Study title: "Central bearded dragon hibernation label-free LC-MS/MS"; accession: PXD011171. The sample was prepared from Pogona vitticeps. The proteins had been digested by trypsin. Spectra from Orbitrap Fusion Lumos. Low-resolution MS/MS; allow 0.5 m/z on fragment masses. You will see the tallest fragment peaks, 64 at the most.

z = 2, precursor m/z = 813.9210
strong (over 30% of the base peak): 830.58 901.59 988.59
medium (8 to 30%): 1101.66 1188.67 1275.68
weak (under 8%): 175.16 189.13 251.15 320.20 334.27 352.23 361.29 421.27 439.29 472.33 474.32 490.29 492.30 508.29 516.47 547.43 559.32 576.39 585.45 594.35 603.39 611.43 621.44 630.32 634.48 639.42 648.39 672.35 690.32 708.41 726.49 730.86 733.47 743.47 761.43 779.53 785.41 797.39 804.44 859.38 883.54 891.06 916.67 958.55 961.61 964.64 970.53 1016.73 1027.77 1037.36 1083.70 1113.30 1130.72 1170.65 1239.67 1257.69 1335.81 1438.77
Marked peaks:
m/z 175.16: y1 +R
m/z 361.29: y3 +SV
m/z 547.43: y5 +SV
m/z 634.48: y6 +S
m/z 733.47: y7 +V
m/z 830.58: y8 +P
m/z 901.59: y9 +A
m/z 988.59: y10 +S
m/z 1101.66: y11 +L
m/z 1188.67: y12 +S
m/z 1275.68: y13 +S
m/z 1438.77: y14 +Y
m/z 189.13: b2 +ST
m/z 352.23: b3 +Y
m/z 439.29: b4 +S
m/z 639.42: b6 +SL
m/z 726.49: b7 +S
m/z 797.39: b8 +A
m/z 883.54: y9-H2O
m/z 970.53: y10-H2O
m/z 1083.70: y11-H2O
m/z 1170.65: y12-H2O
m/z 1257.69: y13-H2O
m/z 334.27: b3-H2O
m/z 421.27: b4-H2O
m/z 508.29: b5-H2O
m/z 621.44: b6-H2O
m/z 708.41: b7-H2O
m/z 611.43: a6
Proposed peptides: {"STYSSLSAPVSSVSVR": "firm"}
Modified residues: none; Theoretical neutral mass: 1625.8261 Da; Error: +0.8 ppm; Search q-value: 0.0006